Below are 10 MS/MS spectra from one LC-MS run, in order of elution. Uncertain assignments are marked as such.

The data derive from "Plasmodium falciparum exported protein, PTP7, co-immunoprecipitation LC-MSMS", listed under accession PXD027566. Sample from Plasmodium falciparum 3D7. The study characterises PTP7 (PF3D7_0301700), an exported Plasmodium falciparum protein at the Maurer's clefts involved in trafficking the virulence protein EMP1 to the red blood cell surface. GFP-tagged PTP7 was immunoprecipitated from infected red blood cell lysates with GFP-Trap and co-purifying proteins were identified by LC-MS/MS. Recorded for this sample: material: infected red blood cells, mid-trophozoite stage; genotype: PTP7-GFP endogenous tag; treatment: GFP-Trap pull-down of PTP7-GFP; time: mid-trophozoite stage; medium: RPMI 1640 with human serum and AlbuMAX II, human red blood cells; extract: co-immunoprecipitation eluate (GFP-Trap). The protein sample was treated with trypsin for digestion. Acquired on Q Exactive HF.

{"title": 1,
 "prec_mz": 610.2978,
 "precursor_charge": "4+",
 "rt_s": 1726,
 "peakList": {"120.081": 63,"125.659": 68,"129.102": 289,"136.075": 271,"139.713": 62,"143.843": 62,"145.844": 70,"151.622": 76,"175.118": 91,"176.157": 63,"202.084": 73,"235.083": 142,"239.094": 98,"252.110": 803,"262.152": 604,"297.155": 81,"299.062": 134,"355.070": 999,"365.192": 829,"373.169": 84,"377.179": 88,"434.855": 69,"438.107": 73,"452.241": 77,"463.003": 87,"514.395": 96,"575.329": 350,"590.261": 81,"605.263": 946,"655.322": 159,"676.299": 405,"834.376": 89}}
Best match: NHLPLPASITKGDSEAEAGGNDSR picked at isotope +2 - very likely, 90%
Elemental formula: C100H162N32O39
Calculated monoisotopic mass: 2435.1677 Da
Backbone bonds with an ion: 8 of 23
From protein: EMP1-trafficking protein (PF3D7_0202200, Q8I669)
Measured neutral mass: 2437.162 Da (M+2 peak)
Residues the ladder does not order: N1-H2, P4-L5, P6-E17, G19-N21
Identified fragments: 175.118 is y1; 235.083 is b2-17; 252.110 is b2; 262.152 is y2; 365.192 is b3; 377.179 is y3; 575.329 is b5; 605.263 is y6; 676.299 is y7

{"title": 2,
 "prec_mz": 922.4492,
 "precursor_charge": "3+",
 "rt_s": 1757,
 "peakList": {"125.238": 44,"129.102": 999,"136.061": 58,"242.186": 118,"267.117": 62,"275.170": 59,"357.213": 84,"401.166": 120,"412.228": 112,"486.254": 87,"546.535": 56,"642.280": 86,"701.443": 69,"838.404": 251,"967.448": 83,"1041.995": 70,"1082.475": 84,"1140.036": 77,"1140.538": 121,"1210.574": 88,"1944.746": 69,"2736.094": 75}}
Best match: LKDEPVDDNTSNILKDEPVDDHAGK picked at isotope +1 - very likely, 85%
Elemental formula: C116H186N32O46
Calculated monoisotopic mass: 2763.3199 Da
Backbone bonds with an ion: 11 of 24
From protein: Plasmodium RESA N-terminal domain-containing protein (PF3D7_0801000, Q8IAK9)
Measured neutral mass: 2764.326 Da (M+1 peak)
Residues the ladder does not order: L1-K2, P5-V6, D7-L14, P18-V19, A23-K25
Identified fragments: 129.102 is y1-18; 242.186 is b2; 275.170 is y3; 357.213 is b3; 412.228 is y4; 486.254 is b4; 642.280 is y6; 838.404 is y8; 967.448 is y9; 1041.995 is y19^2; 1082.475 is y10; 1140.036 is y21^2; 1140.538 is y21^2 M+1; 1210.574 is y11

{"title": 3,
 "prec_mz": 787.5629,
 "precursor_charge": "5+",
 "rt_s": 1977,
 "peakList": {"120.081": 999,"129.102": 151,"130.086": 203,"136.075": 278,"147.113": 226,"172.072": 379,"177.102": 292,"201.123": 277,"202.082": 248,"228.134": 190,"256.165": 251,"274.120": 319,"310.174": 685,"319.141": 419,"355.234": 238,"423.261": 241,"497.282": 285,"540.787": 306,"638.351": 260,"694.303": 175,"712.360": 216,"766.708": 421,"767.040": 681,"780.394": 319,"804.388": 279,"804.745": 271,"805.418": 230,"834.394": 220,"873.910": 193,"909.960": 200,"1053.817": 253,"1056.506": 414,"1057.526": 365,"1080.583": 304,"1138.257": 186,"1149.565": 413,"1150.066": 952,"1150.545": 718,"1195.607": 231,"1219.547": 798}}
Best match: NGFDLNDDTTNSNNLGEGTHSAVHNLDGQKESQLYK picked at isotope +1 - long shot, 30%; NGFDLN(+0.98)DDTTNSNNLGEGTHSAVHNLDGQKESQLYK - long shot, 15%; NGFDLNDDTTNSN(+0.98)NLGEGTHSAVHNLDGQKESQLYK - long shot, 15%; NGFDLNDDTTN(+0.98)SNNLGEGTHSAVHNLDGQKESQLYK - long shot, 15%
Measured neutral mass: 3932.778 Da (M+1 peak)
Identified fragments, taking the likeliest candidate: 120.081 is imm. F; 129.102 is y1-18; 130.086 is y1-17; 136.075 is imm. Y; 147.113 is y1; 172.072 is b2; 202.082 is NS internal; 228.134 is LN internal; 310.174 is y2; 319.141 is b3; 423.261 is y3; 540.787 is y9^2; 638.351 is y5; 766.708 is y21^3; 767.040 is y21^3 M+1; 780.394 is y13^2; 1080.583 is y9; 1149.565 is y21^2; 1150.066 is y21^2 M+1; 1195.607 is y10

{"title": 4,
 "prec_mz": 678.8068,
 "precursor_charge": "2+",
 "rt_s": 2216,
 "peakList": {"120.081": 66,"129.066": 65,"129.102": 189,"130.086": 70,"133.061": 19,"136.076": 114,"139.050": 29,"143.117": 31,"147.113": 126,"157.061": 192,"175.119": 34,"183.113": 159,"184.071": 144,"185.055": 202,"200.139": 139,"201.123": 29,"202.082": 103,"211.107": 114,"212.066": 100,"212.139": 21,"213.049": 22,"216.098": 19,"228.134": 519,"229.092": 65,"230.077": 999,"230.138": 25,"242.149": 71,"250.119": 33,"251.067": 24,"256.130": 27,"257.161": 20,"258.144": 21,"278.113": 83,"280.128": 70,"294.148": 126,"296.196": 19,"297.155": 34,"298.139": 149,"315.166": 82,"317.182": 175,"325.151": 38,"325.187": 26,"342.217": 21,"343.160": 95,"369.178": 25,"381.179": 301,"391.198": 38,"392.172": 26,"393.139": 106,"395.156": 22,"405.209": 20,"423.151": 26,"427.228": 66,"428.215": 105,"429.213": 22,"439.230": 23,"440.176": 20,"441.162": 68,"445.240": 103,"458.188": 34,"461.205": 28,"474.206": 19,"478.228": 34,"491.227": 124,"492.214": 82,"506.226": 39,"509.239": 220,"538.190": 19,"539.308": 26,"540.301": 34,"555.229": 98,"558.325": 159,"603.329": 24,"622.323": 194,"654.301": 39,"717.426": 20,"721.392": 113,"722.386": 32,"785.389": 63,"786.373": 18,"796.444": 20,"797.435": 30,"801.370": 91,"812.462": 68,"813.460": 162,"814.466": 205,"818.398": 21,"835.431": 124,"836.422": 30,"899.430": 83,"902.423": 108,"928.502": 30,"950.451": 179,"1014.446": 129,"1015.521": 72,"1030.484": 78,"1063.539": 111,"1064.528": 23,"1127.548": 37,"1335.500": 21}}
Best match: NN(+0.98)LDNYIQSM(+15.99)K - toss-up, 60%; N(+0.98)NLDNYIQSM(+15.99)K - toss-up, 40%
Measured neutral mass: 1355.599 Da
Identified fragments, taking the likeliest candidate: 129.102 is y1-18; 130.086 is y1-17; 136.076 is imm. Y; 147.113 is y1; 202.082 is a2; 212.066 is b2-18; 213.049 is b2-17; 230.077 is b2; 294.148 is y2; 315.166 is a3; 317.182 is y3-64; 325.151 is b3-18; 343.160 is b3; 381.179 is y3; 391.198 is NYI internal; 393.139 is DNY internal; 440.176 is b4-18; 441.162 is b4-17; 445.240 is y4-64; 458.188 is b4; 491.227 is y4-18; 492.214 is y4-17; 506.226 is LDNY internal; 509.239 is y4; 558.325 is y5-64; 622.323 is y5; 721.392 is y6-64; 785.389 is y6; 835.431 is y7-64; 899.430 is y7; 1014.446 is y8; 1063.539 is y9-64; 1127.548 is y9

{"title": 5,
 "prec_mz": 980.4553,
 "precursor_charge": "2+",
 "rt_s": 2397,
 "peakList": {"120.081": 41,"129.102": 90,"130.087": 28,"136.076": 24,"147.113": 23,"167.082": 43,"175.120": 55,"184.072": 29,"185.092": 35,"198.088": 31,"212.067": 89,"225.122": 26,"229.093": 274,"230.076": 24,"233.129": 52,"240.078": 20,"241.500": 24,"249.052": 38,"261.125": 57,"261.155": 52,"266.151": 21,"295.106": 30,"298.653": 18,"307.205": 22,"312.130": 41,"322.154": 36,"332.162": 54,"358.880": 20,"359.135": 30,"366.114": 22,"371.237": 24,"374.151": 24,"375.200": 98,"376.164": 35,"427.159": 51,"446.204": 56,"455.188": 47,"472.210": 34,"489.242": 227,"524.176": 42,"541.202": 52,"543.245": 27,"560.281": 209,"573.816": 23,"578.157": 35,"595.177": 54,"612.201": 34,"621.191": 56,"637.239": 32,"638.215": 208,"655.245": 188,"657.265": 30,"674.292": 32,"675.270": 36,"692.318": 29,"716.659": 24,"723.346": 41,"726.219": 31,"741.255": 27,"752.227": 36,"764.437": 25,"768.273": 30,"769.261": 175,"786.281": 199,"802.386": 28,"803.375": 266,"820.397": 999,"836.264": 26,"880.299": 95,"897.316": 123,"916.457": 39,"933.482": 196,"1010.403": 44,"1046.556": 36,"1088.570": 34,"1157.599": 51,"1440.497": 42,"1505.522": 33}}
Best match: (+26.02)-NGNDNNMQLLPYANNNK - very likely, 85%
Calculated monoisotopic mass: 1958.8905 Da
Backbone bonds with an ion: 14 of 16
From protein: EMP1 trafficking protein-7 (PTP7, O97336)
Measured neutral mass: 1958.896 Da
Residues the ladder does not order: N1-G2, Q8-L9
Identified fragments: 129.102 is y1-18; 130.087 is y1-17; 136.076 is imm. Y; 147.113 is y1; 198.088 is b2; 229.093 is NN internal; 230.076 is ND internal; 233.129 is PY-28 internal; 261.125 is PY internal; 261.155 is y2; 295.106 is b3-17; 312.130 is b3; 332.162 is PYA internal; 374.151 is NMQ internal; 375.200 is y3; 427.159 is b4; 446.204 is PYAN internal; 489.242 is y4; 524.176 is b5-17; 541.202 is b5; 560.281 is y5; 637.239 is b6-18; 638.215 is b6-17; 655.245 is b6; 674.292 is PYANNN internal; 723.346 is y6; 768.273 is b7-18; 769.261 is b7-17; 786.281 is b7; 803.375 is y7-17; 820.397 is y7; 897.316 is b8-17; 916.457 is y8-17; 933.482 is y8; 1010.403 is b9-17; 1157.599 is y10-17

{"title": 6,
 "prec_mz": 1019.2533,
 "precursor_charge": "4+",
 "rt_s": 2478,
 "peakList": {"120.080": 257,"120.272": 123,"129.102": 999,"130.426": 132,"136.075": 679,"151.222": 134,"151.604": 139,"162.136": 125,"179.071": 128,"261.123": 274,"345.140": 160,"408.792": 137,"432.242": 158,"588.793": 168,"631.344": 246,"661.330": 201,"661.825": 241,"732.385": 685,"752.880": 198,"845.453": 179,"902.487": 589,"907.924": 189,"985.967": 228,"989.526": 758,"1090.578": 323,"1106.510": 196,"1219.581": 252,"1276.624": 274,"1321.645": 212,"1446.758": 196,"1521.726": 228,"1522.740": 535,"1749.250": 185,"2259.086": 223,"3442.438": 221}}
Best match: KLAKPDDNFYELSPYASDEKDLSLNETSGLTNEQLK picked at isotope +1 - very likely, 90%
Elemental formula: C178H278N44O65
Calculated monoisotopic mass: 4071.9801 Da
Backbone bonds with an ion: 9 of 35
From protein: Translocon component PTEX150 (PF3D7_1436300, Q8ILA1)
Measured neutral mass: 4072.984 Da (M+1 peak)
Residues the ladder does not order: K1-F9, Y10-E11, L12-S13, P14-S23, L24-E26, G29-L30, N32-K36
Identified fragments: 120.080 is imm. F; 129.102 is y1-18; 136.075 is imm. Y; 261.123 is PY internal; 345.140 is NET internal; 631.344 is y5; 661.330 is b11^2; 732.385 is y6; 752.880 is b13-17^2; 902.487 is y8; 989.526 is y9; 1090.578 is y10; 1219.581 is y22-17^2; 1276.624 is y23^2; 1321.645 is b11; 1446.758 is y13; 1522.740 is y27^2

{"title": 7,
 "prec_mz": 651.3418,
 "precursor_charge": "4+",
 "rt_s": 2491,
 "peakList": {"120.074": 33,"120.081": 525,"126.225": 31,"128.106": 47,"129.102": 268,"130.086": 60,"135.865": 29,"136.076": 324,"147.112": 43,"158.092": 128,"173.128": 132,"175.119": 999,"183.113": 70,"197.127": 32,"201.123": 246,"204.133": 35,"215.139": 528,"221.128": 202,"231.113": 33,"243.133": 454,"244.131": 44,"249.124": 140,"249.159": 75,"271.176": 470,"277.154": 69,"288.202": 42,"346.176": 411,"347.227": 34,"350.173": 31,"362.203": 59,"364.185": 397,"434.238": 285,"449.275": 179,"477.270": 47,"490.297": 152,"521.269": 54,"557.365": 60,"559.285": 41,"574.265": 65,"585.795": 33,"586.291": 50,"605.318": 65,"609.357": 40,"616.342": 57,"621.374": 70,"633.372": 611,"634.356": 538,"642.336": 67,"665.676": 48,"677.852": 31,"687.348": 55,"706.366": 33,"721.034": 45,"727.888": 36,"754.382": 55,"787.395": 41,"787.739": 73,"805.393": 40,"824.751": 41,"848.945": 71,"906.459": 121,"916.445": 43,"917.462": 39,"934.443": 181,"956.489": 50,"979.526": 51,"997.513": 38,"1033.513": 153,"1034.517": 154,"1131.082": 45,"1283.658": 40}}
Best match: IEVTFTVDKN(+0.98)GILHVEAEDKGTGK picked at isotope +1 - very likely, 90%
Elemental formula: C114H185N29O40
Calculated monoisotopic mass: 2600.3334 Da
Backbone bonds with an ion: 12 of 23
Measured neutral mass: 2601.338 Da (M+1 peak)
Residues the ladder does not order: I1-E2, V3-V7, K9-I12, E16-E18, G21-T22
Identified fragments: 120.081 is imm. F; 129.102 is y1-18; 130.086 is y1-17; 147.112 is y1; 204.133 is y2; 215.139 is a2; 243.133 is b2; 350.173 is TFT internal; 362.203 is y4; 490.297 is y5; 585.795 is y11^2; 605.318 is y6; 642.336 is y12^2; 787.395 is y8-18; 848.945 is y16^2; 906.459 is y17^2; 934.443 is y9; 997.513 is y19-18^2; 1033.513 is y10; 1034.517 is y10 M+1; 1283.658 is y12

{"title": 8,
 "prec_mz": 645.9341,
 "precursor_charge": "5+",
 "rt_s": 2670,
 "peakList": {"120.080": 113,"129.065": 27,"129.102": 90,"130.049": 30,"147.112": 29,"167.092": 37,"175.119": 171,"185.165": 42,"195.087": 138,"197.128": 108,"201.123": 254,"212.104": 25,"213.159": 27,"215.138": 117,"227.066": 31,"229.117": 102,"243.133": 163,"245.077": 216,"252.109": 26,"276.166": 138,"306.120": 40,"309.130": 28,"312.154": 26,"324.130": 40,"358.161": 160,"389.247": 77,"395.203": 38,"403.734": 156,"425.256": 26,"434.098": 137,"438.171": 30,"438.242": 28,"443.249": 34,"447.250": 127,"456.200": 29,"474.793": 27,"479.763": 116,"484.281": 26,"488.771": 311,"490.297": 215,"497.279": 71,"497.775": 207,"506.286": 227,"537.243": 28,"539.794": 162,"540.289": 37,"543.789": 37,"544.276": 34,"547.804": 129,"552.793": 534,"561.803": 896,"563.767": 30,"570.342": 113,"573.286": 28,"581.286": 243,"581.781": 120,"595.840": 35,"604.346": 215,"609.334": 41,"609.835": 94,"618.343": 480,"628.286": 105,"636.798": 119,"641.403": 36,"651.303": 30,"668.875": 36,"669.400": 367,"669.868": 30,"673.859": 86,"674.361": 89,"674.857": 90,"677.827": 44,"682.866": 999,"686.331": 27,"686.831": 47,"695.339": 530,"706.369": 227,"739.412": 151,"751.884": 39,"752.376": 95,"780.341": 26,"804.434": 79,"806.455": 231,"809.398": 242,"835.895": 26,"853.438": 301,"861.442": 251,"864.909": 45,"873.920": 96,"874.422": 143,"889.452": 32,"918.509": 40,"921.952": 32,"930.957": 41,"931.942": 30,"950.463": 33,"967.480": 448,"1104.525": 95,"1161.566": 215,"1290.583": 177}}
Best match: RNLSVVHSTQIEIEDIVEGHNFSETLTR picked at isotope +2 - near certain, 99%
Elemental formula: C138H223N41O48
Calculated monoisotopic mass: 3222.6269 Da
Backbone bonds with an ion: 22 of 27
From protein: Endoplasmic reticulum chaperone BIP (PF3D7_0917900, Q8I2X4)
Measured neutral mass: 3224.634 Da (M+2 peak)
Residues the ladder does not order: R1-V5, S23-E24
Identified fragments: 120.080 is imm. F; 167.092 is GH-28 internal; 175.119 is y1; 185.165 is IV-28 internal; 195.087 is GH internal; 197.128 is TL-18 internal; 201.123 is LS internal; 213.159 is IV internal; 215.138 is TL internal; 227.066 is ED-18 internal; 229.117 is DI internal; 243.133 is IE internal; 245.077 is ED internal; 252.109 is HN internal; 276.166 is y2; 306.120 is EGH-18 internal; 309.130 is GHN internal; 324.130 is EGH internal; 358.161 is IED internal; 389.247 is y3; 403.734 is b7^2; 438.171 is EGHN internal; 438.242 is b8-18^2; 447.250 is b8^2; 456.200 is GHNF internal; 488.771 is b9-18^2; 490.297 is y4; 497.775 is b9^2; 552.793 is b10-18^2; 561.803 is b10^2; 570.342 is b5; 581.286 is y10^2; 609.334 is b11-18^2; 609.835 is b11-17^2; 618.343 is b11^2; 636.798 is y11-18^2; 641.403 is a6; 669.400 is b6; 673.859 is b12-18^2; 674.361 is b12-17^2; 674.857 is b12-17^2 M+1; 682.866 is b12^2; 686.331 is y12-18^2; 686.831 is y12-17^2; 695.339 is y12^2; 706.369 is y6; 739.412 is b13^2; 751.884 is y13^2; 806.455 is b7; 809.398 is y14^2; 853.438 is y7; 861.442 is b15^2; 864.909 is y15-18^2; 873.920 is y15^2; 874.422 is y15^2 M+1; 921.952 is y16-17^2; 950.463 is y8-17; 967.480 is y8; 1104.525 is y9; 1161.566 is y10; 1290.583 is y11

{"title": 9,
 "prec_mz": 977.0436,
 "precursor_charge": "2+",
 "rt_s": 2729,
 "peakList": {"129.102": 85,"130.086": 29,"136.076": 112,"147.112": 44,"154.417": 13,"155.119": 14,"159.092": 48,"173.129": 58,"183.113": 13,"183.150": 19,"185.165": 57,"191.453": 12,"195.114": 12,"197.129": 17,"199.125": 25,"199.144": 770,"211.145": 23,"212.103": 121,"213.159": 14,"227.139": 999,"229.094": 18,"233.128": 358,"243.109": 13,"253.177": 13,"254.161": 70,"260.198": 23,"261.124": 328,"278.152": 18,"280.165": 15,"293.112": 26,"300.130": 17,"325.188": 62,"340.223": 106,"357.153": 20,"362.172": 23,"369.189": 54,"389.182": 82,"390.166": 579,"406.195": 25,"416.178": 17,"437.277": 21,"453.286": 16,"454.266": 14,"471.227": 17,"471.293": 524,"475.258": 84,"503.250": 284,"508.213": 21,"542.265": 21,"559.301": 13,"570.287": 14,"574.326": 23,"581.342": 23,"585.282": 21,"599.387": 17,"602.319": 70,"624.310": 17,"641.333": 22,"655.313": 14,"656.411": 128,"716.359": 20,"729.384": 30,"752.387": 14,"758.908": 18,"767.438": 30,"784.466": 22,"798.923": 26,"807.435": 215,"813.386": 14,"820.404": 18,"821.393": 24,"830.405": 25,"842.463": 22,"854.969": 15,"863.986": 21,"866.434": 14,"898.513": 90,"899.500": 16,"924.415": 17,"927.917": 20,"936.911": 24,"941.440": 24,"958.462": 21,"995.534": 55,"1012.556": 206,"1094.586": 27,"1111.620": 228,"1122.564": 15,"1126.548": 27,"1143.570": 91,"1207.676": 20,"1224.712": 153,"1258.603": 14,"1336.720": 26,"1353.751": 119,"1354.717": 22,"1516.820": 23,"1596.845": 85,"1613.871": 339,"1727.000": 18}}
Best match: (+26.02)-SLLPYEIVNNQGKPNIK - likely, 80%
Measured neutral mass: 1952.073 Da
Identified fragments: 129.102 is y1-18; 130.086 is y1-17; 136.076 is imm. Y; 147.112 is y1; 183.150 is LP-28 internal; 185.165 is IV-28 internal; 199.144 is a2; 211.145 is LP internal; 212.103 is PN internal; 213.159 is IV internal; 227.139 is b2; 229.094 is NN internal; 233.128 is PY-28 internal; 243.109 is NQ internal; 260.198 is y2; 261.124 is PY internal; 293.112 is YE internal; 300.130 is NQG internal; 325.188 is PNI internal; 340.223 is b3; 357.153 is NNQ internal; 390.166 is PYE internal; 406.195 is YEI internal; 437.277 is b4; 453.286 is y4-18; 454.266 is y4-17; 471.293 is y4; 503.250 is LPYE internal; 599.387 is y5; 602.319 is PYEIV internal; 656.411 is y6; 716.359 is PYEIVN internal; 729.384 is b6; 758.908 is y13^2; 767.438 is y7-17; 784.466 is y7; 798.923 is y14-17^2; 807.435 is y14^2; 842.463 is b7; 854.969 is y15-18^2; 863.986 is y15^2; 898.513 is y8; 995.534 is y9-17; 1012.556 is y9; 1094.586 is y10-17; 1111.620 is y10; 1207.676 is y11-17; 1224.712 is y11; 1336.720 is y12-17; 1353.751 is y12; 1354.717 is b12; 1516.820 is y13; 1596.845 is y14-17; 1613.871 is y14

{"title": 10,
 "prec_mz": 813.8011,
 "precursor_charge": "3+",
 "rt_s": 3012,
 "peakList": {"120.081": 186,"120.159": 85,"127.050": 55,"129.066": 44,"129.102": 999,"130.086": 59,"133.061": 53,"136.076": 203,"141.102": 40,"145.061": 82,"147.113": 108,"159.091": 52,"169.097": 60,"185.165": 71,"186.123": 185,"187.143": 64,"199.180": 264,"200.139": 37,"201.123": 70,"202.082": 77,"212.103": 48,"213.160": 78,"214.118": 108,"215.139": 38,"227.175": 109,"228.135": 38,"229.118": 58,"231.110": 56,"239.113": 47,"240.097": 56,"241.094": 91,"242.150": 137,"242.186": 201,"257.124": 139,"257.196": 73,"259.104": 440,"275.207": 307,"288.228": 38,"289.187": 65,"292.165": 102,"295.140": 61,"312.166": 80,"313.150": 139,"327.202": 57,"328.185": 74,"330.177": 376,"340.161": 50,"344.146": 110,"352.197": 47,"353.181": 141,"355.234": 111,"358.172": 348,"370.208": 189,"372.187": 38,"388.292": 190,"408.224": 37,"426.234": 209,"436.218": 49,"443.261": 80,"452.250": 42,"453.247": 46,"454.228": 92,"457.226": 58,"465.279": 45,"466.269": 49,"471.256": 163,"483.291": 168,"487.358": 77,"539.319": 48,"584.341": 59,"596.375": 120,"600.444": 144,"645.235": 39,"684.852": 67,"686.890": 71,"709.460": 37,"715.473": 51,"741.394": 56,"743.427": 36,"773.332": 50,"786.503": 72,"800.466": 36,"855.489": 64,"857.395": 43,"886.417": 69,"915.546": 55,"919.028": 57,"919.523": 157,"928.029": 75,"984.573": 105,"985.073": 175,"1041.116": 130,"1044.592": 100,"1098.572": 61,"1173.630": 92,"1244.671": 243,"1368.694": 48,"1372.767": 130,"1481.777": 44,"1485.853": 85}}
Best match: GSNVLIQQLLKAEEEADLVIKK picked at isotope +1 - near certain, 99%
Elemental formula: C108H188N28O35
Calculated monoisotopic mass: 2437.3792 Da
Backbone bonds with an ion: 18 of 21
From protein: V-type proton ATPase subunit G, putative (PF3D7_1323200, Q8IE84)
Measured neutral mass: 2438.381 Da (M+1 peak)
Residues the ladder does not order: G1-S2, Q7-L9
Identified fragments: 127.050 is b2-18; 129.102 is y1-18; 130.086 is y1-17; 145.061 is b2; 147.113 is y1; 231.110 is a3; 241.094 is b3-18; 257.196 is y2-18; 259.104 is b3; 275.207 is y2; 327.202 is NVL internal; 328.185 is DLV internal; 330.177 is a4; 340.161 is b4-18; 355.234 is LIQ internal; 358.172 is b4; 370.208 is IQQ internal; 388.292 is y3; 443.261 is a5; 453.247 is b5-18; 454.228 is b5-17; 471.256 is b5; 483.291 is LIQQ internal; 487.358 is y4; 584.341 is b6; 600.444 is y5; 686.890 is y12^2; 715.473 is y6; 743.427 is y13^2; 786.503 is y7; 855.489 is y15-17^2; 915.546 is y8; 919.028 is y16-18^2; 919.523 is y16-17^2; 928.029 is y16^2; 984.573 is y17^2; 985.073 is y17^2 M+1; 1041.116 is y18^2; 1044.592 is y9; 1173.630 is y10; 1244.671 is y11; 1372.767 is y12; 1485.853 is y13